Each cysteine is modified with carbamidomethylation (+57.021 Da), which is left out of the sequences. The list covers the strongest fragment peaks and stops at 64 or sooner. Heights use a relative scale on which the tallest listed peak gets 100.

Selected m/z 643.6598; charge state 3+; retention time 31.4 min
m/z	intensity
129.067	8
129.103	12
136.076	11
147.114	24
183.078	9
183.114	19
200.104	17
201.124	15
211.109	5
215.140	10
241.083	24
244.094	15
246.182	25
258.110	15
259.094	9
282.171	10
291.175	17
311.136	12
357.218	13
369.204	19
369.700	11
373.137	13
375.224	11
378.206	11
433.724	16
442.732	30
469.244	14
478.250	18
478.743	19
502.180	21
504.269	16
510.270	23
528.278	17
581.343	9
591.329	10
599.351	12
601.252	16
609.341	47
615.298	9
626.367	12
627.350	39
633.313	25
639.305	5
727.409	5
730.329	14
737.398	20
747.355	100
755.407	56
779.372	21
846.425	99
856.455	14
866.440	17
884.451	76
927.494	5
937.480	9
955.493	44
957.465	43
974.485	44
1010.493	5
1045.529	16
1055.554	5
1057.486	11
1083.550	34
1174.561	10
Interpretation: LQ[Deamidated]REVQEAQVNEEEVK (55%); or Q[Deamidated]LREVQEAQVNEEEVK (35%); or LQREVQ[Deamidated]EAQVNEEEVK (5%)
Explained peaks, taking the likeliest candidate:
129.067	8	unknown
129.103	12	y1-H2O
136.076	11	unknown
147.114	24	y1
183.078	9	unknown
183.114	19	unknown
200.104	17	internal AQ
201.124	15	unknown
211.109	5	unknown
215.140	10	a2
241.083	24	internal EE-H2O
244.094	15	internal NE
246.182	25	y2
258.110	15	internal QE
259.094	9	internal EE
282.171	10	unknown
291.175	17	unknown
311.136	12	unknown
357.218	13	y3-H2O
369.204	19	b6-H2O++
369.700	11	b6-NH3++
373.137	13	internal NEE
375.224	11	y3
378.206	11	b6++
433.724	16	b7-H2O++
442.732	30	b7++
469.244	14	b8-H2O++
478.250	18	b8++
478.743	19	y8-H2O++
502.180	21	internal NEEE
504.269	16	y4
510.270	23	b4-H2O
528.278	17	b4
581.343	9	unknown
591.329	10	unknown
599.351	12	a5
601.252	16	unknown
609.341	47	b5-H2O
615.298	9	y5-H2O
626.367	12	unknown
627.350	39	b5
633.313	25	y5
639.305	5	unknown
727.409	5	a6
730.329	14	y6-NH3
737.398	20	b6-H2O
747.355	100	y6
755.407	56	b6
779.372	21	unknown
846.425	99	y7
856.455	14	a7
866.440	17	b7-H2O
884.451	76	b7
927.494	5	a8
937.480	9	b8-H2O
955.493	44	b8
957.465	43	y8-NH3
974.485	44	y8
1010.493	5	unknown
1045.529	16	y9
1055.554	5	a9
1057.486	11	unknown
1083.550	34	b9
1174.561	10	y10

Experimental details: organism=Homo sapiens. The proteins were cleaved with trypsin. Ion dissociation was performed by HCD.